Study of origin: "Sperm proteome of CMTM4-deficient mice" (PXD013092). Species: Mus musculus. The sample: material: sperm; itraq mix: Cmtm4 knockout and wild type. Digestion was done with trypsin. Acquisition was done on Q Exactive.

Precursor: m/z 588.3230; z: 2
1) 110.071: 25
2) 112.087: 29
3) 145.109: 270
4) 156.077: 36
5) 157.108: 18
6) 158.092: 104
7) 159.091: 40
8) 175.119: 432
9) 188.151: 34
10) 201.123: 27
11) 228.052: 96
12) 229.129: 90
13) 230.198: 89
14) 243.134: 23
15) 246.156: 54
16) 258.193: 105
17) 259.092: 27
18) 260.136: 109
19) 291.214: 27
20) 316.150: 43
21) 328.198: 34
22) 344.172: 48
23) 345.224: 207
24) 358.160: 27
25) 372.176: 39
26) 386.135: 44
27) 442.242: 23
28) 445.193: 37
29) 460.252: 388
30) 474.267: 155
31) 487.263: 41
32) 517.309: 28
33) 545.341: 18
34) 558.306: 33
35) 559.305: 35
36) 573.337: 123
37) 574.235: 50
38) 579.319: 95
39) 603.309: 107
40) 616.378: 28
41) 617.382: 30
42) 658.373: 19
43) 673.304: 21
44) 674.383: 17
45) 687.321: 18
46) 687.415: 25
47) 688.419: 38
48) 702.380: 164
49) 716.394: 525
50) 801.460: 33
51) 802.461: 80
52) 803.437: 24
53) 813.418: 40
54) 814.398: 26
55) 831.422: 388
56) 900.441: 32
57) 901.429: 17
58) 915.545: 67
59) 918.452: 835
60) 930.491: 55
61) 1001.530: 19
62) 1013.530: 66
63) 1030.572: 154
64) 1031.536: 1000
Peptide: [+144.1021]-LSDLEEVAR 99%
Theoretical neutral mass: 1174.6316 Da | Backbone bonds with an ion: 8 of 8 | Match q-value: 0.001 | Organism: Mus musculus | Measured neutral mass: 1174.631 Da | Order not fixed by the main ion series: none
Explained peaks:
1) 110.071: 25 = n/a
2) 112.087: 29 = R-NH3 immonium
3) 145.109: 270 = cleaved tag
4) 156.077: 36 = n/a
5) 157.108: 18 = y1-H2O
6) 158.092: 104 = y1-NH3
7) 159.091: 40 = n/a
8) 175.119: 432 = y1
9) 188.151: 34 = n/a
10) 201.123: 27 = n/a
11) 228.052: 96 = n/a
12) 229.129: 90 = y2-NH3
13) 230.198: 89 = a1
14) 243.134: 23 = LE internal
15) 246.156: 54 = y2
16) 258.193: 105 = b1
17) 259.092: 27 = EE internal
18) 260.136: 109 = n/a
19) 291.214: 27 = n/a
20) 316.150: 43 = SDL internal
21) 328.198: 34 = y3-NH3
22) 344.172: 48 = n/a
23) 345.224: 207 = b2
24) 358.160: 27 = DLE internal
25) 372.176: 39 = LEE internal
26) 386.135: 44 = n/a
27) 442.242: 23 = b3-H2O
28) 445.193: 37 = SDLE internal
29) 460.252: 388 = b3
30) 474.267: 155 = y4
31) 487.263: 41 = n/a
32) 517.309: 28 = n/a
33) 545.341: 18 = a4
34) 558.306: 33 = n/a
35) 559.305: 35 = n/a
36) 573.337: 123 = b4
37) 574.235: 50 = n/a
38) 579.319: 95 = precursor-H2O²⁺
39) 603.309: 107 = y5
40) 616.378: 28 = n/a
41) 617.382: 30 = n/a
42) 658.373: 19 = n/a
43) 673.304: 21 = n/a
44) 674.383: 17 = a5
45) 687.321: 18 = n/a
46) 687.415: 25 = n/a
47) 688.419: 38 = n/a
48) 702.380: 164 = b5
49) 716.394: 525 = y6
50) 801.460: 33 = n/a
51) 802.461: 80 = n/a
52) 803.437: 24 = n/a
53) 813.418: 40 = b6-H2O
54) 814.398: 26 = y7-NH3
55) 831.422: 388 = b6
56) 900.441: 32 = y8-H2O
57) 901.429: 17 = y8-NH3
58) 915.545: 67 = n/a
59) 918.452: 835 = y8
60) 930.491: 55 = b7
61) 1001.530: 19 = b8
62) 1013.530: 66 = n/a
63) 1030.572: 154 = n/a
64) 1031.536: 1000 = n/a